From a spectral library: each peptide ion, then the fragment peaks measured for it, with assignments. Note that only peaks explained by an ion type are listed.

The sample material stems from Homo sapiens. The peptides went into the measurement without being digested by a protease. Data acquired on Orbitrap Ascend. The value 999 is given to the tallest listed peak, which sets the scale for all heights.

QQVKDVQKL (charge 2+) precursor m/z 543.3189
239.114 <46> "b2-H2O"
240.098 <117> "b2-NH3"
243.170 <38> "y2-NH3"
257.125 <44> "b2"
260.197 <202> "y2"
338.181 <31> "b3-H2O"
343.161 <24> "internal DVQ"
343.199 <40> "internal VKD"
356.193 <31> "b3"
370.243 <36> "y3-H2O"
477.772 <63> "b8²⁺"
487.325 <52> "y4"
581.303 <51> "b5-H2O"
582.289 <89> "b5-NH3"
602.352 <47> "y5"
680.372 <26> "b6-H2O"
681.357 <70> "b6-NH3"
730.446 <86> "y6"
808.434 <164> "b7-H2O"
809.419 <219> "b7-NH3"
826.443 <91> "b7"
829.516 <152> "y7"
936.526 <438> "b8-H2O"
1085.637 <999> "precursor"
Chance of being right: 99%

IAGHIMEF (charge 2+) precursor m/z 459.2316
110.071 <113> "immonium H"
120.081 <999> "immonium F"
157.134 <188> "a2"
166.086 <730> "y1"
185.128 <80> "b2"
195.088 <244> "internal GH"
223.156 <45> "internal HI-CO"
233.095 <26> "internal ME-CO"
251.151 <87> "internal HI"
261.091 <49> "internal ME"
266.125 <490> "internal AGH"
277.118 <504> "y2-H2O"
308.172 <270> "internal GHI"
351.214 <354> "a4"
376.693 <46> "b7²⁺"
379.209 <813> "b4"
439.211 <137> "internal GHIM"
464.299 <166> "a5"
492.293 <502> "b5"
595.337 <44> "a6"
623.334 <449> "b6"
676.312 <68> "y5"
715.317 <49> "y6-H2O"
724.383 <185> "a7"
733.334 <164> "y6"
752.375 <543> "b7"
786.363 <191> "y7-H2O"
804.372 <554> "y7"
Chance of being right: 99%

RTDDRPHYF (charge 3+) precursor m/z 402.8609
110.071 <92> "immonium H"
120.081 <353> "immonium F"
136.076 <915> "immonium Y"
166.087 <78> "y1"
322.660 <69> "b5²⁺"
329.152 <98> "y2"
373.183 <366> "b3"
391.222 <60> "internal RPH"
488.210 <312> "b4"
506.247 <216> "internal DRPH"
644.311 <60> "b5"
850.427 <765> "a7"
878.424 <999> "b7"
1013.491 <217> "a8"
1041.486 <117> "b8"
Chance of being right: 99%